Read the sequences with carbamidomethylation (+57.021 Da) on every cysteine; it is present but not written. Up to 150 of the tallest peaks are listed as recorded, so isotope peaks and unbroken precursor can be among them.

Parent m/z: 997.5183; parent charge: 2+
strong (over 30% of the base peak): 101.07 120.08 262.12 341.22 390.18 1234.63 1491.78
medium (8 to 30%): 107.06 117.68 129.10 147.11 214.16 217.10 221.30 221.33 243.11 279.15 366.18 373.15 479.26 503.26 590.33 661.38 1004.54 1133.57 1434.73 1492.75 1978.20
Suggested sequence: FNQIGSLTETLEAIQMAK [0.99]
Molecular formula: C87H144N22O29S
Share of listed intensity explained: 77%
Cleavages seen: 10 of 17
Neutral mass: 1993.022 Da
Peaks accounted for: 390.18 is b3, 101.07 is imm Q, 120.08 is imm F, 262.12 is b2, 1491.78 is y14, 1234.63 is y11, 373.15 is b3-NH3, 661.38 is y6, 1004.54 is y9, 1434.73 is y13, 243.11 is int NQ, 147.11 is y1, 1133.57 is y10, 590.33 is y5, 503.26 is b4, 129.10 is y1-H2O

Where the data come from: Proteolysis: trypsin. Measurements were performed with Orbitrap Fusion as the instrument. Processing: isotope clusters collapsed and converted to charge 1; other peaks left as measured.